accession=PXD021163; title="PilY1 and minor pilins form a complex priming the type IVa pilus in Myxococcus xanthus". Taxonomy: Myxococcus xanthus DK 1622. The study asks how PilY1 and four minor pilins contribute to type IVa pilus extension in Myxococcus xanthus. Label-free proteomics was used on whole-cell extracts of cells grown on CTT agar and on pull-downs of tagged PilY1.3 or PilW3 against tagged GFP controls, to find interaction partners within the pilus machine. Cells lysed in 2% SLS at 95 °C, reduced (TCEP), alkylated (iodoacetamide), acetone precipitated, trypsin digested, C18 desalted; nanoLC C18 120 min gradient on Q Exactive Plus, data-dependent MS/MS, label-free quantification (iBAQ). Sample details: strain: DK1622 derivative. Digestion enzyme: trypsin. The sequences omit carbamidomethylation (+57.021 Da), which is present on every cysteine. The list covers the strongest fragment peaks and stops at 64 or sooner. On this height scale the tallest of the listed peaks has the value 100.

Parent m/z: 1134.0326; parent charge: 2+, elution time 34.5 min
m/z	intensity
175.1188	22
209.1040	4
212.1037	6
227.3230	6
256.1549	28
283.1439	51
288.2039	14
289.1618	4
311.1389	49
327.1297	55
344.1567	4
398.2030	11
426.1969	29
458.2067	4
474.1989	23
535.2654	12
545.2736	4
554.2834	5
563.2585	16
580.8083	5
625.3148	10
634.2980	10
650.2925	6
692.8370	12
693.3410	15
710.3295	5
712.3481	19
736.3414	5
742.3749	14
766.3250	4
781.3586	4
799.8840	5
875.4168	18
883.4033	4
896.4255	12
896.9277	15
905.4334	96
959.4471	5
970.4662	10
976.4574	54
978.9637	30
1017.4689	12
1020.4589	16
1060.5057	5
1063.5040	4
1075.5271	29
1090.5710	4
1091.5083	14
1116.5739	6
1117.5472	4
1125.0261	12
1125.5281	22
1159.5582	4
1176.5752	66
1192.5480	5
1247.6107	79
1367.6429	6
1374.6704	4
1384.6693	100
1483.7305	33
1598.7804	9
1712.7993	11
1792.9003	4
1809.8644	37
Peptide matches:
1) FYFPNDVHATVTYSAQHNR [confident]
Precursor error: -2.2 ppm
Intensity explained: 88%
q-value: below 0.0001
Source protein: Lipoprotein (MXAN_6709, Q1CXP7)
Position in protein: 200-218
Organism: Myxococcus xanthus
Residues whose order the peaks leave open: Q16-H17
Marked peaks: y12 at 1384.6693, y16^2 at 905.4334, y11 at 1247.6107, y10 at 1176.5752, int PND at 327.1297, y8 at 976.4574, a2 at 283.1439, b2 at 311.1389, y16 at 1809.8644, y13 at 1483.7305, y17^2 at 978.9637, y9 at 1075.5271, int PNDV at 426.1969, int FPND at 474.1989, p-NH3^2 at 1125.5281, y1 at 175.1188, y6 at 712.3481, y7 at 875.4168, b8 at 1020.4589, int PNDVH at 563.2585, y12^2 iso1 at 693.3410, y16-NH3^2 at 896.9277, b9 at 1091.5083, y13^2 at 742.3749, y12^2 at 692.8370, y16-H2O^2 at 896.4255, p-H2O^2 at 1125.0261, y15 at 1712.7993, y5 at 625.3148, y17-NH3^2 at 970.4662, int PNDVHA at 634.2980, y14 at 1598.7804, y12-NH3 at 1367.6429, int PN at 212.1037, b10 at 1192.5480, y18^2 at 1060.5057, y14^2 at 799.8840, y4 at 554.2834, int HA at 209.1040, y10-NH3 at 1159.5582, y2 at 289.1618, b7 at 883.4033, a9 at 1063.5040, b3 at 458.2067, b6-H2O at 766.3250